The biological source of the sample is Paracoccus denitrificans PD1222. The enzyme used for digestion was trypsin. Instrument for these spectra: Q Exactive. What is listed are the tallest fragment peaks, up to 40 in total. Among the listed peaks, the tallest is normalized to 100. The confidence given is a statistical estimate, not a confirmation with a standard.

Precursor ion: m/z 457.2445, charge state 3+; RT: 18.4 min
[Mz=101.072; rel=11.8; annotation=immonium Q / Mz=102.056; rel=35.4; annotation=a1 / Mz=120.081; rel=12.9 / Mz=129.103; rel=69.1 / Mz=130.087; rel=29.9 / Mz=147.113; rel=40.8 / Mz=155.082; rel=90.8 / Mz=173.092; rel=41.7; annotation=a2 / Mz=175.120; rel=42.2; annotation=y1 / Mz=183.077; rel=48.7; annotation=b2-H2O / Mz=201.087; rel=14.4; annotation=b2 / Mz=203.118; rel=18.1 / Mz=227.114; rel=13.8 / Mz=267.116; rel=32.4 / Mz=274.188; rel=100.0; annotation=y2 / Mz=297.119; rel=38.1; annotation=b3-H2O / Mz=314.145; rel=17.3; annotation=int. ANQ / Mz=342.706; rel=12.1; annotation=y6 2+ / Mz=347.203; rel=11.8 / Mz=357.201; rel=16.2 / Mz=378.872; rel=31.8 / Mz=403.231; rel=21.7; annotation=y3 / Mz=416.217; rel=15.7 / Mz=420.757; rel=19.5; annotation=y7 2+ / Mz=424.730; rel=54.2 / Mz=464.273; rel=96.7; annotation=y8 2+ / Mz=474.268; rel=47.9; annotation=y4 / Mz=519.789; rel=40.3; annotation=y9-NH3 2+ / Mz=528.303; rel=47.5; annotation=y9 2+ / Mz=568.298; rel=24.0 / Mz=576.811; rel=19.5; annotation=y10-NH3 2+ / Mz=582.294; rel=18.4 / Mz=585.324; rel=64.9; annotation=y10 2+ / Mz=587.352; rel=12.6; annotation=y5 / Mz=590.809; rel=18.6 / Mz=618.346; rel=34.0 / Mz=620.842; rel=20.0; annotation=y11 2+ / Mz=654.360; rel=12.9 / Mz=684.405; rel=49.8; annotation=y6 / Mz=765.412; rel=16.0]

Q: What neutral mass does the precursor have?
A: M = (m/z − 1.00728) × 3 = 1368.712 Da.

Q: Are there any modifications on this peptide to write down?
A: No, there is none to report.

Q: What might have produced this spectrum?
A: {"EANQSRPLAEVR": "99%"}

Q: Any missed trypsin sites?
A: Zero.

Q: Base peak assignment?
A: The signal at m/z 274.188 is annotated y2: the last 2 residues (VR), charge 1+.